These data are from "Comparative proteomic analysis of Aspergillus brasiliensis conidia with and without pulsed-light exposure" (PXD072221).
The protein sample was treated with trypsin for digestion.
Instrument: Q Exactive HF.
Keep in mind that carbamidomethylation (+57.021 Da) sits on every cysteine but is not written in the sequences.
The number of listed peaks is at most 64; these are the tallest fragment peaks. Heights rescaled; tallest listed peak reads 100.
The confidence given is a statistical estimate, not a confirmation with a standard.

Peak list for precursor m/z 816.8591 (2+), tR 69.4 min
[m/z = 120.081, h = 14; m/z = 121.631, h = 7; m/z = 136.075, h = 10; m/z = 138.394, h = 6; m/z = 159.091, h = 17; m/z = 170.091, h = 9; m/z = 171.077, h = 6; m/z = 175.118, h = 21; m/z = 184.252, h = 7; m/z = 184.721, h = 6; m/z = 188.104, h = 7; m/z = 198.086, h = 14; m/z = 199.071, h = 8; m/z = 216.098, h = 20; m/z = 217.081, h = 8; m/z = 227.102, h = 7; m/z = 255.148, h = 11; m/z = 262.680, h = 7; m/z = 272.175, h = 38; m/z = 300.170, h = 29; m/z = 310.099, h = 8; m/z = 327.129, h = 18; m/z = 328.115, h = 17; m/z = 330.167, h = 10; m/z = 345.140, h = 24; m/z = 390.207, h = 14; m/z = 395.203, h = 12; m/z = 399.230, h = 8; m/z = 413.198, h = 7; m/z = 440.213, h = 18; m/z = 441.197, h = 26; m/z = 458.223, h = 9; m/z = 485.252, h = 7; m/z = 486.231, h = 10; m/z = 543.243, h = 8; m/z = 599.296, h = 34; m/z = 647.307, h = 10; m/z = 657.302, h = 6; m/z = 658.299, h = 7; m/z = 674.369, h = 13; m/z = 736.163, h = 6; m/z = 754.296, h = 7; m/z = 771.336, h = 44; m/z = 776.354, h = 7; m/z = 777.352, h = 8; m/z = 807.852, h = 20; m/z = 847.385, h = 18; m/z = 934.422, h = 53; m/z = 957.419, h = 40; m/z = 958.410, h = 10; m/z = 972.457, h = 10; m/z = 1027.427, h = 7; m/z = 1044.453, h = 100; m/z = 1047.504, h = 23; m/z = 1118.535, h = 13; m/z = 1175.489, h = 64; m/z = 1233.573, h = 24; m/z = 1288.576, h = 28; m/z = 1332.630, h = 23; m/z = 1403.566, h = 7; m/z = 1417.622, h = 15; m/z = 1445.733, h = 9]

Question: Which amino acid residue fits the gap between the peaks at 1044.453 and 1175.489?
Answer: Observed 131.036, residue mass 131.040, matched to methionine (M).

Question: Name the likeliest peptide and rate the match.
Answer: QSELMSWGDNFYR (firm)

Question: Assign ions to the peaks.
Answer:
| m/z | ion |
|---|---|
| 1044.453 | y8 |
| 1175.489 | y9 |
| 771.336 | y6 |
| 957.419 | y7 |
| 599.296 | y4 |
| 1288.576 | y10 |
| 441.197 | b4-NH3 |
| 345.140 | b3 |
| 175.118 | y1 |
| 216.098 | b2 |
| 807.852 | precursor-H2O^2 |
| 440.213 | b4-H2O |
| 327.129 | b3-H2O |
| 159.091 | imm(W) |
| 328.115 | b3-NH3 |
| 1417.622 | y11 |
| 120.081 | imm(F) |
| 198.086 | b2-H2O |
| 136.075 | imm(Y) |
| 330.167 | int. SEL |
| 458.223 | b4 |
| 217.081 | int. SE |
| 199.071 | b2-NH3 |
| 1027.427 | y8-NH3 |
| 188.104 | a2 |
| 485.252 | y3 |

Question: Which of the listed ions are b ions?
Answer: b2, b3 and b4.

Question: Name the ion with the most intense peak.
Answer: Peak at m/z 1044.453, assigned y8: the last 8 residues (SWGDNFYR), charge 1+.

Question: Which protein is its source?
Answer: Cholesterol oxidase (ASPBRDRAFT_204420, A0A1L9URA2), residues 277 to 289.